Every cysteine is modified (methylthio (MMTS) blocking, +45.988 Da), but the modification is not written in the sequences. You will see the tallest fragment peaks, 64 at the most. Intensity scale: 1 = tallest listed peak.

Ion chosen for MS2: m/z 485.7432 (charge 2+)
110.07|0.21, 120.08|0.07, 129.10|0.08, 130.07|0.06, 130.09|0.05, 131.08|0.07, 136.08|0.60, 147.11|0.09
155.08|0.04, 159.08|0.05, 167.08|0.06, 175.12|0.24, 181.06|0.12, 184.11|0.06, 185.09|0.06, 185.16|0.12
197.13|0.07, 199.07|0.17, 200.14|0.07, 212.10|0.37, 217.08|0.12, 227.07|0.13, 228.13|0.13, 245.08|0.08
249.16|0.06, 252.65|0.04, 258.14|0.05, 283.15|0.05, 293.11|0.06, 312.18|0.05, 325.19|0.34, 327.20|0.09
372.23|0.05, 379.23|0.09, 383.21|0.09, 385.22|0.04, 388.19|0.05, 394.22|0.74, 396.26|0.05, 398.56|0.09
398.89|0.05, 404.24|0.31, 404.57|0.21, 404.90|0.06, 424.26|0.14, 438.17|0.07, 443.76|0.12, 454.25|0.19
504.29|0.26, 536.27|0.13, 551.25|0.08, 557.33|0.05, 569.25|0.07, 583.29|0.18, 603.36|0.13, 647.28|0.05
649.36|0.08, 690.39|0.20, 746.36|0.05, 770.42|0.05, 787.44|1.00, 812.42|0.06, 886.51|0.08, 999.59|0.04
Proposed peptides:
1. [-17.0265]-QLYEAAHR | 0.99
PTMs: cyclisation to pyroglutamate on the N-terminus | Chemical formula: C43H63N13O13 | Calculated monoisotopic mass: 969.4668 Da | Precursor error: +5.2 ppm | Cleavages seen: 6 of 7 | Source protein: Malonyl-CoA-acyl carrier protein transacylase (Mcat, D3ZPF2) | Residues: 86-93 | Neutral mass: 969.472 Da
Peaks accounted for:
175.12,y1 +R
312.18,y2 +H
383.21,y3 +A
454.25,y4 +A
583.29,y5 +E
746.36,y6 +Y
388.19,b3 +[-17.0265]-QLY
283.15,y5-H2O(2+)
197.13,a2
110.07,immonium H
136.08,immonium Y
Looks chimeric with: EDPNLVPSVSNKR (3+), giving b2 245.08, y4 504.29, b5 569.25, y5 603.36, y6 690.39, y7 787.44, y8 886.51, y9 999.59

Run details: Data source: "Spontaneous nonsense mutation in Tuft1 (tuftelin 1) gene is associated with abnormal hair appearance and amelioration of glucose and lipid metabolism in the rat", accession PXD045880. Sample organism: Rattus norvegicus. Sample details: strain: BXH6 recombinant inbred; material: liver; genotype: Tuft1 nonsense mutant. Proteins were cut into peptides with trypsin. How were the spectra acquired? On Orbitrap Exploris 480, using HCD.